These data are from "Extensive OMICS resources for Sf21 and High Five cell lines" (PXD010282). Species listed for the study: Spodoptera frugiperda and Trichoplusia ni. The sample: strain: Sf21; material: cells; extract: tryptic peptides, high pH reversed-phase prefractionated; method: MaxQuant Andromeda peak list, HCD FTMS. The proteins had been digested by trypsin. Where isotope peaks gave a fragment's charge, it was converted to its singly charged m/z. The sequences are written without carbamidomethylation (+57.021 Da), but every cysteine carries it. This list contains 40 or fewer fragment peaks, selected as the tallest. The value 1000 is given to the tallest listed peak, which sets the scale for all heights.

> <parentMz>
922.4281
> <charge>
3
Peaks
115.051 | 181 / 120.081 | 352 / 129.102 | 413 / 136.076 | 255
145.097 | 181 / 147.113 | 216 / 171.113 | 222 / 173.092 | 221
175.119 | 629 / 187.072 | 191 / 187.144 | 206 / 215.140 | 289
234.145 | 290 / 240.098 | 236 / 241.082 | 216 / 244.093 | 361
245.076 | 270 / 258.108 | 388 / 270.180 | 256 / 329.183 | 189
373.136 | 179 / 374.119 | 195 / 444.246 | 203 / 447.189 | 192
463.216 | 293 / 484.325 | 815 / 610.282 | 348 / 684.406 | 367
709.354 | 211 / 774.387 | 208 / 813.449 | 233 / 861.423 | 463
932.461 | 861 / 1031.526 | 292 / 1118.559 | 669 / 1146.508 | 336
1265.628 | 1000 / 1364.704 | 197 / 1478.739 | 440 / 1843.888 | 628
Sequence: GGEEQEAQDETINVFSVASGHLYER (high, 99%)
PTMs: none; Elemental formula: C117H177N33O45; Calculated monoisotopic mass: 2764.2576 Da; Error: +1.7 ppm; Backbone bonds with an ion: 12 of 24; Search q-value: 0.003; Observed mass: 2764.262 Da; Cleavage: one end was not made by the enzyme
What each peak is: 1265.628 -> y11 | 932.461 -> y8 | 1118.559 -> y10 | 175.119 -> y1 | 861.423 -> y7 | 1478.739 -> y13 | 258.108 -> int. EQ | 244.093 -> b3 | 120.081 -> Imm-F | 1031.526 -> y9 | 215.140 -> int. TI | 245.076 -> int. DE | 136.076 -> Imm-Y | 240.098 -> int. EQ-H2O | 171.113 -> int. VA | 774.387 -> y6 | 187.144 -> int. TI-CO | 1364.704 -> y12 | 187.072 -> int. GE | 329.183 -> int. TIN | 115.051 -> b2 | 373.136 -> b4